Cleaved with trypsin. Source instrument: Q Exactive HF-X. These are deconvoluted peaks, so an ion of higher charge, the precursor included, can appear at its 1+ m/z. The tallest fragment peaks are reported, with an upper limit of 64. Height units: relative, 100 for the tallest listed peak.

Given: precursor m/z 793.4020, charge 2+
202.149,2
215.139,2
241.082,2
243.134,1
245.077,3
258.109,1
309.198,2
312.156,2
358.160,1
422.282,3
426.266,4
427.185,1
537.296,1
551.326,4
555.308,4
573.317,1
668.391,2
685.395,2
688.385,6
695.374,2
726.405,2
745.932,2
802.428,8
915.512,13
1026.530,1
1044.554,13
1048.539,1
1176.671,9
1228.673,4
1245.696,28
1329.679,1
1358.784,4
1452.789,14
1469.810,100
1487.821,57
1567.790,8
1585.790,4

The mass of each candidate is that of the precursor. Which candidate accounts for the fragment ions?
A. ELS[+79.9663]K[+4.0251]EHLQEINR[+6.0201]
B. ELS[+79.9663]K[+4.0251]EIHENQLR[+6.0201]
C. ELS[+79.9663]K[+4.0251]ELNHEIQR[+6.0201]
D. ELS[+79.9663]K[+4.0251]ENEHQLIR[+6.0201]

ELS[+79.9663]K[+4.0251]ELNHEIQR[+6.0201], option C.

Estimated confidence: 0.99
Marked peaks: a2 at 215.139, b2 at 243.134, y2 at 309.198, b3-H3PO4 at 312.156, y3 at 422.282, y4 at 551.326, b5-H3PO4 at 573.317, y5 at 688.385, y6 at 802.428, y7 at 915.512, y8 at 1044.554, y9 at 1176.671, y10-H3PO4 at 1245.696, y11-H3PO4 at 1358.784, prec at 1585.790